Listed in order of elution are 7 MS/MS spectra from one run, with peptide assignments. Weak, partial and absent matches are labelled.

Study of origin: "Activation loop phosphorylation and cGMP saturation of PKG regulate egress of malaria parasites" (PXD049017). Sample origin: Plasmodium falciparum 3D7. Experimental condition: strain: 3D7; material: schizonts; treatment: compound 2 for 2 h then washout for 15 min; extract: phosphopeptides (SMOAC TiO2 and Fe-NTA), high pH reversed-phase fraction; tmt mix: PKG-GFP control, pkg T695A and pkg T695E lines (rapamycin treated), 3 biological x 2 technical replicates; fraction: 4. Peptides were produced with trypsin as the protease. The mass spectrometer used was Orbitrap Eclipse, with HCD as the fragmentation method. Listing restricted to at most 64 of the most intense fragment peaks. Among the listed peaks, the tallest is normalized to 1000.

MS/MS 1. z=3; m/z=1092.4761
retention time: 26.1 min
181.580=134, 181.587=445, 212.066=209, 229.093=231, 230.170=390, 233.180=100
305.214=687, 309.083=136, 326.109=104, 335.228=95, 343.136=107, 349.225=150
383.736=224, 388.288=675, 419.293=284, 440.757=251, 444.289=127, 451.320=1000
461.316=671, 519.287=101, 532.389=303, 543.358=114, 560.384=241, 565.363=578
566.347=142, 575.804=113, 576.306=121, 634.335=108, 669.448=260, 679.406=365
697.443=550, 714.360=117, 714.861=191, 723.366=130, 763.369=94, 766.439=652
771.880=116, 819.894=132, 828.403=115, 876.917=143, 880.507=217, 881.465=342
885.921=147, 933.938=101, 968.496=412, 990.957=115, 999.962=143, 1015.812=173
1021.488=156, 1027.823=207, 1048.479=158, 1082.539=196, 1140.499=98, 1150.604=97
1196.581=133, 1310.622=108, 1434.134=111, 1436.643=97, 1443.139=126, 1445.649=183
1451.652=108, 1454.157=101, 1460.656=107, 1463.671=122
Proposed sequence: [+304.2071]-RVHS[+79.9663]NSS[+79.9663]NYNNNNNNNSDSNNK[+304.2071] (weak); [+304.2071]-RVHS[+79.9663]NS[+79.9663]SNYNNNNNNNSDSNNK[+304.2071] (very weak); [+304.2071]-RVHS[+79.9663]NSSNY[+79.9663]NNNNNNNSDSNNK[+304.2071] (very weak)
Peak labels (top candidate): 451.320 y1; 565.363 y2; 679.406 y3; 766.439 y4; 881.465 y5; 968.496 y6; 1082.539 y7; 1196.581 y8; 1310.622 y9; 461.316 b1; 560.384 b2; 697.443 b3; 349.225 b3(2+); 543.358 b2-17; 383.736 b4-98(2+); 880.507 b5-98; 440.757 b5-98(2+); 532.389 a2; 669.448 a3; 229.093 internal NN; 343.136 internal NNN; 305.214 intact tag

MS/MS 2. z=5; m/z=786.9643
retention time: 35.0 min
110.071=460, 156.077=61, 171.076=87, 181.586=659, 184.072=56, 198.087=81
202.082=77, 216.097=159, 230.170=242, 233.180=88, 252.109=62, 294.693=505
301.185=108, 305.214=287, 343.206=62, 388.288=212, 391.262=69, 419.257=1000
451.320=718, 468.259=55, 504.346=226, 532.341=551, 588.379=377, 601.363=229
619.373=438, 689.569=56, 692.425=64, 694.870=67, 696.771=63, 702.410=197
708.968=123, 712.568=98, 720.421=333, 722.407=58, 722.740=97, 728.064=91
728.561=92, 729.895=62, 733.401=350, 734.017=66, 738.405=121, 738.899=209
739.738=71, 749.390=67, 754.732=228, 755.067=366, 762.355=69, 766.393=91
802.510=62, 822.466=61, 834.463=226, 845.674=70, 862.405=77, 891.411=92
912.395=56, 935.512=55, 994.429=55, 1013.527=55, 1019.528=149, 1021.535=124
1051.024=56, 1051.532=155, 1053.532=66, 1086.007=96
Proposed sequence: [+304.2071]-NISTNTNNS[+79.9663]SNVNHQQNC[+57.0215]DRTDDDTLHK[+304.2071] (weak); [+304.2071]-NISTNTNNSS[+79.9663]NVNHQQNC[+57.0215]DRTDDDTLHK[+304.2071] (very weak); [+304.2071]-NISTNTNNSSNVNHQQNC[+57.0215]DRT[+79.9663]DDDTLHK[+304.2071] (very weak)
Peak labels (top candidate): 451.320 y1; 588.379 y2; 294.693 y2(2+); 802.510 y4; 419.257 b1; 532.341 b2; 619.373 b3; 720.421 b4; 834.463 b5; 935.512 b6; 601.363 b3-18; 702.410 b4-18; 391.262 a1; 504.346 a2; 692.425 a4; 184.072 internal SN-18; 198.087 internal TN-18; 202.082 internal SN; 216.097 internal TN; 252.109 internal NH; 110.071 H immonium; 305.214 intact tag

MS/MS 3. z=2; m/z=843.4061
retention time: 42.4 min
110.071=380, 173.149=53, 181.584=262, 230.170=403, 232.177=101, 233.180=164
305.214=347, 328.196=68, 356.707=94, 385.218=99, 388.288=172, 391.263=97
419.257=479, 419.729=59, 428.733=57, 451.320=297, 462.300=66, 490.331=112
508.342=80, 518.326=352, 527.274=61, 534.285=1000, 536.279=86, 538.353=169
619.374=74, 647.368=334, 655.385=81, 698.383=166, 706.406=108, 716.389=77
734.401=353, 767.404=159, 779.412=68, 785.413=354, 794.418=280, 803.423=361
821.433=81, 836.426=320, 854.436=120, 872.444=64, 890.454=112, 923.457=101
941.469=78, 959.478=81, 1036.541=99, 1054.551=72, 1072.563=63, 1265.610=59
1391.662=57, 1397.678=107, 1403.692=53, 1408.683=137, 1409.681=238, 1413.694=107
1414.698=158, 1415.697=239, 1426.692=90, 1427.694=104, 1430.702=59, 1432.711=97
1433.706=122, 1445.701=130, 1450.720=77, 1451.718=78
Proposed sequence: [+304.2071]-NDLSSS[+79.9663]C[+57.0215]SK[+304.2071] (moderate); [+304.2071]-NDLSS[+79.9663]SC[+57.0215]SK[+304.2071] (very weak)
Peak labels (top candidate): 451.320 y1; 538.353 y2; 698.383 y3; 419.257 b1; 534.285 b2; 647.368 b3; 734.401 b4; 821.433 b5; 767.404 y4-98; 854.436 y5-98; 941.469 y6-98; 1054.551 y7-98; 716.389 b4-18; 803.423 b5-18; 890.454 b6-98; 391.263 a1; 619.374 a3; 706.406 a4; 794.418 parent-98(2+); 305.214 intact tag

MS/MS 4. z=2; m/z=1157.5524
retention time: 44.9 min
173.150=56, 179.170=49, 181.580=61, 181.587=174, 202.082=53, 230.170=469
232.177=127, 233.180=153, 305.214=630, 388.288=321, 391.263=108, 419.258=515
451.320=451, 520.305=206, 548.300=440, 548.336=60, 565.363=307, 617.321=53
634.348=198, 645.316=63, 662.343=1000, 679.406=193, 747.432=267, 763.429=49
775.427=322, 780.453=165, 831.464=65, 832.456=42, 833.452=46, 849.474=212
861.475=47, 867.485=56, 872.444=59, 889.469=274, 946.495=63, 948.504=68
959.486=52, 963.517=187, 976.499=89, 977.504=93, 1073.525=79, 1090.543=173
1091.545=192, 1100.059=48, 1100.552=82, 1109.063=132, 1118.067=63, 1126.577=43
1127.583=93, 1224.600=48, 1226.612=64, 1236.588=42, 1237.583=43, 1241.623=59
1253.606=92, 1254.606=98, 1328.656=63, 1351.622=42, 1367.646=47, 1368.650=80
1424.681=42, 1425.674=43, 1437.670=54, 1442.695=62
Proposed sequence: [+304.2071]-NENINSNYNS[+79.9663]TNNK[+304.2071] (very strong)
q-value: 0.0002
Peak labels: 451.320 y1; 565.363 y2; 679.406 y3; 780.453 y4; 419.258 b1; 548.300 b2; 662.343 b3; 775.427 b4; 889.469 b5; 976.499 b6; 1090.543 b7; 1253.606 b8; 1367.646 b9; 548.336 y2-17; 763.429 y4-17; 849.474 y5-98; 963.517 y6-98; 1126.577 y7-98; 645.316 b3-17; 872.444 b5-17; 1073.525 b7-17; 1236.588 b8-17; 391.263 a1; 520.305 a2; 634.348 a3; 747.432 a4; 861.475 a5; 948.504 a6; 202.082 internal NS; 305.214 intact tag; 977.504 b6 M+1; 1091.545 b7 M+1; 1237.583 b8-17 M+1; 1254.606 b8 M+1

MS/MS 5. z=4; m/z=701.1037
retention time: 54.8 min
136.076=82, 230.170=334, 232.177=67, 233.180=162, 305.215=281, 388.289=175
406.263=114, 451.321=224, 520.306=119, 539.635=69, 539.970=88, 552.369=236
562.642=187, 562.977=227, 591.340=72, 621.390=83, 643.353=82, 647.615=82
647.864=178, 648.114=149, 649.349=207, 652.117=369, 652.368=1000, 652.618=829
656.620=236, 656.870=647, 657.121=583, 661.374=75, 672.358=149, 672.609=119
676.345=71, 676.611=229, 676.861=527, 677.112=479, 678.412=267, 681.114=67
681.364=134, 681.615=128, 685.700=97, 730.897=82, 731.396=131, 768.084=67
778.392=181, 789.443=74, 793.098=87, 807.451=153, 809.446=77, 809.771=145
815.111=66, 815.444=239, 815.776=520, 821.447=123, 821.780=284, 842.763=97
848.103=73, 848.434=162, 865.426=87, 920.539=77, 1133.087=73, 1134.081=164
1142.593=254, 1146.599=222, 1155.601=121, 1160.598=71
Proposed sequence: [+304.2071]-TNEESYK[+304.2071]RS[+79.9663]IEGS[+79.9663]TK[+304.2071] (strong); [+304.2071]-TNEESY[+79.9663]K[+304.2071]RSIEGS[+79.9663]TK[+304.2071] (very weak)
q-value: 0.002
Peak labels (top candidate): 451.321 y1; 552.369 y2; 406.263 b1; 520.306 b2; 649.349 b3; 778.392 b4; 865.426 b5; 730.897 b7(2+); 539.635 b8(3+); 621.390 y3-98; 678.412 y4-98; 807.451 y5-98; 920.539 y6-98; 676.611 parent-98(4+); 136.076 Y immonium; 305.215 intact tag; 539.970 b8(3+) M+1; 676.861 parent-98(4+) M+1; 677.112 parent-98(4+) M+2; 731.396 b7(2+) M+1

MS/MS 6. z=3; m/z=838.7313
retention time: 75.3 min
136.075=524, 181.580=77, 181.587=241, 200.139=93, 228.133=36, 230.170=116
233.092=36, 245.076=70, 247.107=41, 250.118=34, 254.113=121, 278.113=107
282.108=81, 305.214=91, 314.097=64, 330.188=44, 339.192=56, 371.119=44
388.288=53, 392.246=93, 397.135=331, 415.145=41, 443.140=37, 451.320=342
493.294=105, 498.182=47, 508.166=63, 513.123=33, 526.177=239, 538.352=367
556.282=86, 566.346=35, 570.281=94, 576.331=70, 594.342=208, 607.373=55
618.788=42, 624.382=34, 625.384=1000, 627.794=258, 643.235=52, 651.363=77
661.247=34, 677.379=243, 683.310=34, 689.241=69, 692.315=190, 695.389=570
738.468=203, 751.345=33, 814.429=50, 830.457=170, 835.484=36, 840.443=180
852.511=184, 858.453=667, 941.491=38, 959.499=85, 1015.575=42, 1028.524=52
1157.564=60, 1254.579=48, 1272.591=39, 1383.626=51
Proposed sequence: [+304.2071]-STTTYTS[+79.9663]EDEYNISSK[+304.2071] (very strong)
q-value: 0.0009
Peak labels: 451.320 y1; 538.352 y2; 625.384 y3; 738.468 y4; 852.511 y5; 1015.575 y6; 392.246 b1; 493.294 b2; 594.342 b3; 695.389 b4; 858.453 b5; 959.499 b6; 607.373 y3-18; 835.484 y5-17; 576.331 b3-18; 677.379 b4-18; 840.443 b5-18; 941.491 b6-18; 1028.524 b7-98; 1157.564 b8-98; 1272.591 b9-98; 566.346 a3; 830.457 a5; 200.139 internal NI-28; 228.133 internal NI; 245.076 internal ED; 250.118 internal YN-28; 278.113 internal YN; 513.123 internal TS[+79.9663]ED; 136.075 Y immonium; 305.214 intact tag

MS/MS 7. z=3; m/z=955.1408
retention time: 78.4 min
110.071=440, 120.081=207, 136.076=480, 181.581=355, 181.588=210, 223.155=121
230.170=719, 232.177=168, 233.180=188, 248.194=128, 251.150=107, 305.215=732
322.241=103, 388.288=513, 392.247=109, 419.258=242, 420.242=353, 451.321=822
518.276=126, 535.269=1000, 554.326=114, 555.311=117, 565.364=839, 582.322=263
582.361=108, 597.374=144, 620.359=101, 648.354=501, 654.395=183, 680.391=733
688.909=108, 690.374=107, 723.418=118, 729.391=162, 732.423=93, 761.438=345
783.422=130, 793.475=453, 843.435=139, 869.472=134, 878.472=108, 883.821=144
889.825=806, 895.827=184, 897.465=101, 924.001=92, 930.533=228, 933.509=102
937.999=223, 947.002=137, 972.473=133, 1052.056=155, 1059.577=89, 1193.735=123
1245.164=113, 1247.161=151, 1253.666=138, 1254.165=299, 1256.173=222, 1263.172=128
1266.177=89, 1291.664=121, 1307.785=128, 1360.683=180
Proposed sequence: [+304.2071]-DDIIK[+304.2071]NS[+79.9663]S[+79.9663]YEHIDNK[+304.2071] (weak); [+304.2071]-DDIIK[+304.2071]NS[+79.9663]SY[+79.9663]EHIDNK[+304.2071] (very weak); [+304.2071]-DDIIK[+304.2071]NSS[+79.9663]Y[+79.9663]EHIDNK[+304.2071] (very weak)
Peak labels (top candidate): 451.321 y1; 565.364 y2; 680.391 y3; 793.475 y4; 930.533 y5; 1059.577 y6; 420.242 b1; 535.269 b2; 648.354 b3; 761.438 b4; 1193.735 b5; 597.374 b5(2+); 1307.785 b6; 654.395 b6(2+); 1291.664 y8-98; 688.909 b7-98(2+); 392.247 a1; 620.359 a3; 223.155 internal HI-28; 251.150 internal HI; 110.071 H immonium; 136.076 Y immonium; 305.215 intact tag